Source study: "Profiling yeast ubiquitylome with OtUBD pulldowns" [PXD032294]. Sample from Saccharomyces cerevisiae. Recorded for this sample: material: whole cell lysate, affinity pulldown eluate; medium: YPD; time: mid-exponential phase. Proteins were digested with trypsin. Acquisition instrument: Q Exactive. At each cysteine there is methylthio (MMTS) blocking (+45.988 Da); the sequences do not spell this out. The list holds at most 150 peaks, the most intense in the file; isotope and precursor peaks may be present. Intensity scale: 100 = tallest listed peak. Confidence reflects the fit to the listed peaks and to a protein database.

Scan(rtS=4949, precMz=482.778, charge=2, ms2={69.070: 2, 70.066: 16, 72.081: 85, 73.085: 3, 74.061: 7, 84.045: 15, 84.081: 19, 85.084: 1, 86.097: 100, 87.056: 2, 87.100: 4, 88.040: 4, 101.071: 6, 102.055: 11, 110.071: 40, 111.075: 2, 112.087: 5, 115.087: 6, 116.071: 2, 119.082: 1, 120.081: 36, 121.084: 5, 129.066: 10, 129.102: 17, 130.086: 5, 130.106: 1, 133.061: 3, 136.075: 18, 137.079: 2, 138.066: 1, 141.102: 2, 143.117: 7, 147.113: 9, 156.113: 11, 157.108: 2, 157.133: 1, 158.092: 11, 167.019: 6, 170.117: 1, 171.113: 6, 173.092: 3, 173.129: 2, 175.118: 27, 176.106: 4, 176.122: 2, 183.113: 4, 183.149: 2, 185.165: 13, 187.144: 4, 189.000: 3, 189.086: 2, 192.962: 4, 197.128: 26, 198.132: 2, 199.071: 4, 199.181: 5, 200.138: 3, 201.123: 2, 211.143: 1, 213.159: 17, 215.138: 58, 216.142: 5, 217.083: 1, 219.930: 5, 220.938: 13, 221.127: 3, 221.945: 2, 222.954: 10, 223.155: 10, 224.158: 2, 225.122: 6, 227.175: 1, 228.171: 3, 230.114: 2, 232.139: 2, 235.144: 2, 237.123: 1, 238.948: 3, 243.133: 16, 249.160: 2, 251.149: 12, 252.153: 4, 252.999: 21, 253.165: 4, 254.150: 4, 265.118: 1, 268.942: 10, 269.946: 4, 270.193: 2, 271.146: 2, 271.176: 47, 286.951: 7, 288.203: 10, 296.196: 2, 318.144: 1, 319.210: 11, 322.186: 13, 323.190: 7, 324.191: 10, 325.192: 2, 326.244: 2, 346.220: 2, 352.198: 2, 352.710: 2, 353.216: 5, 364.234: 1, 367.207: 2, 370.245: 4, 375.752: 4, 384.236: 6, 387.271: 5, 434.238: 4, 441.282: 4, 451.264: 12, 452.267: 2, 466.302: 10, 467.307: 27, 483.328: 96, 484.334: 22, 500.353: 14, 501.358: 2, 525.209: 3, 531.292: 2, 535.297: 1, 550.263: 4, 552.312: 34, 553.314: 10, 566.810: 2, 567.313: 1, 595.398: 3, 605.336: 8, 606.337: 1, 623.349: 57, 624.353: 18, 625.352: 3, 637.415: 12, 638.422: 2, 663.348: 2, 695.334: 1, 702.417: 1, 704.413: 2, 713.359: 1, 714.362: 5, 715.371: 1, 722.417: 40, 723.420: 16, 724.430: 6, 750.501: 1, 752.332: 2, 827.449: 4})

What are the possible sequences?
EIVATYLR (confident, 99%)

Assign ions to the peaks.
72.081: imm V
73.085: imm V isotope
74.061: imm T
84.045: imm E-H2O
86.097: imm L/I
87.100: imm L/I isotope
102.055: a1
112.087: imm R-NH3
136.075: imm Y
137.079: imm Y isotope
143.117: internal VA-CO
157.108: y1-H2O
158.092: y1-NH3
171.113: internal VA
173.092: internal AT
175.118: y1
176.122: y1 isotope
185.165: internal IV-CO
213.159: internal IV
215.138: a2
216.142: a2 isotope
225.122: b2-H2O
237.123: internal TY-CO
243.133: b2
265.118: internal TY
270.193: y2-H2O
271.176: y2-NH3
288.203: y2
324.191: b3-H2O
325.192: b3-H2O isotope
352.710: y6-H2O++
434.238: y3-NH3
451.264: y3
452.267: y3 isotope
552.312: y4
553.314: y4 isotope
605.336: y5-H2O
606.337: y5-H2O isotope
623.349: y5
624.353: y5 isotope
625.352: y5 2nd isotope
704.413: y6-H2O
722.417: y6
723.420: y6 isotope

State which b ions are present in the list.
b2.

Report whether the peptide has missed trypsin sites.
None.

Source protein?
Alanine/arginine aminopeptidase (AAP1, P37898), residues 843 to 850.